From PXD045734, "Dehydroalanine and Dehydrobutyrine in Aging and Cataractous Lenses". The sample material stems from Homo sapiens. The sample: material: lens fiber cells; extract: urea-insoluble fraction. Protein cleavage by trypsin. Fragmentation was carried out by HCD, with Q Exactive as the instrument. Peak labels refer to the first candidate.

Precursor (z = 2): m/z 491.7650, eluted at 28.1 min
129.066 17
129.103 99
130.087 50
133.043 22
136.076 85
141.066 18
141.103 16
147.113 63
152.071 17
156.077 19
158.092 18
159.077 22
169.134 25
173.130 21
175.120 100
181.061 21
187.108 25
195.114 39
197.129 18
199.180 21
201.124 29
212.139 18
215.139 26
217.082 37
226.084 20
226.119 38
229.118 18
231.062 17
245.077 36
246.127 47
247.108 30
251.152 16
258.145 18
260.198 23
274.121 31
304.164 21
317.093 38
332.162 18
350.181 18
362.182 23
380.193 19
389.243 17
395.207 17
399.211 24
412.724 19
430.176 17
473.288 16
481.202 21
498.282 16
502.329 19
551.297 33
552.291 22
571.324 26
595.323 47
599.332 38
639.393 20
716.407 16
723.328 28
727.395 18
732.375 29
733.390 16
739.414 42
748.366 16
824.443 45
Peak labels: y1-H2O (129.10) | y1-NH3 (130.09) | y1 (147.11) | a2 (217.08) | b2 (245.08) | y2 (260.20) | y3 (389.24) | b4 (481.20) | y4 (502.33) | y5 (639.39) | b6 (723.33)
Putative IDs: {"N[Deamidated]EVHLEIK": "firm, 98%"}
Modifications: deamidation on N1
Explained intensity: 23%
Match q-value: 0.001
From protein: Neuronal cell adhesion molecule (NRCAM, Q92823)
Protein positions: 536-543
Organism: Homo sapiens